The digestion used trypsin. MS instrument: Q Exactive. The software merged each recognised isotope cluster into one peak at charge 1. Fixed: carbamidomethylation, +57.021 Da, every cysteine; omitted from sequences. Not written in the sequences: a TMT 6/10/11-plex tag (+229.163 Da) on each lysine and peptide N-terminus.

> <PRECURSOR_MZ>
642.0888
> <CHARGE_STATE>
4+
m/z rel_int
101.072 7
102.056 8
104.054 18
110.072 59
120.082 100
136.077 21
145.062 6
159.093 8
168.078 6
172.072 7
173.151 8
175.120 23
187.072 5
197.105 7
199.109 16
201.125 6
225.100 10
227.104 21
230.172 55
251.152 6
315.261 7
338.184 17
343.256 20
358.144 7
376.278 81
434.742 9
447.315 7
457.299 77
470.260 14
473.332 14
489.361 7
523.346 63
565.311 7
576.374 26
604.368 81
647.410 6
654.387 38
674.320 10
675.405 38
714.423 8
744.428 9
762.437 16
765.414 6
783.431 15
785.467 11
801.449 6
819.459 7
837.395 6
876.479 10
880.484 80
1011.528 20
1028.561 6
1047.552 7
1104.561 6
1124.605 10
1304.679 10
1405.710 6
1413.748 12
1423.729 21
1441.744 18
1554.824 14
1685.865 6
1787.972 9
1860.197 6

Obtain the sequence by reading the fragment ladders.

Since the precursor at m/z 642.0888 has charge 4+, its neutral mass is 2564.326 Da.

With water plus a proton (19.018) as the starting point, the y ladder from the C-terminus reads:
y1 376.278: +357.260 = K(+229.16)
y2 523.346: +147.068 = F
y3 654.387: +131.041 = M
y4 783.431: +129.044 = E
y5 880.484: +97.053 = P
y6 1011.528: +131.044 = M
y7 1124.605: +113.077 = L/I
Taking the last y ion from MH+ leaves 1440.73 = residues left unassigned

b series read N-terminus first; origin at a proton (1.007):
b1 343.256: +342.249 = L/I with the terminal +229.16
b2 457.299: +114.043 = N
b3 604.368: +147.069 = F
b4 675.405: +71.037 = A
b5 762.437: +87.032 = S
b6 819.459: +57.022 = G
b7 876.479: +57.020 = G
b9 1047.552: +171.073 = maybe G + N; order not shown
b10 1104.561: +57.009 = G
b12 1304.679: +200.118 = maybe L/I + S, or T + V; order not shown
b13 1441.744: +137.065 = H
b14 1554.824: +113.080 = L/I
b15 1685.865: +131.041 = M

The steps fix LNFASGG[gap 171.073]G[gap 200.118]HLMPEMFK, where a mass stands for residues that they leave open. Read L as L or I.

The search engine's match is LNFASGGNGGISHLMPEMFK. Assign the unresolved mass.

NG weighs 171.064, for the gap of 171.073.
IS weighs 200.116, for the gap of 200.118.
Peptide mass: 2564.329 Da (calculated).

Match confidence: 99%
Labelled peaks: imm. F (120.082), y1 (376.278), b3 (604.368), y5 (880.484), b2 (457.299), y2 (523.346), imm. H (110.072), tag ion (230.172), b4 (675.405), y3 (654.387), a3 (576.374), b13-H2O (1423.729), internal PE (227.104), b1 (343.256), y6 (1011.528), imm. M (104.054), b13 (1441.744), internal ISH (338.184), internal PE-CO (199.109), b5 (762.437), y4 (783.431), b14 (1554.824), a13 (1413.748), internal SH (225.100), b7 (876.479), b12 (1304.679), y7 (1124.605), b5-H2O (744.428), imm. E (102.056), b6 (819.459), internal MPE (358.144), a1 (315.261), b9 (1047.552), internal SH-CO (197.105), internal GN (172.072), internal HL (251.152), internal IS (201.125), b10 (1104.561), y4-H2O (765.414), b15 (1685.865), internal SG (145.062), b6-H2O (801.449), a4 (647.410)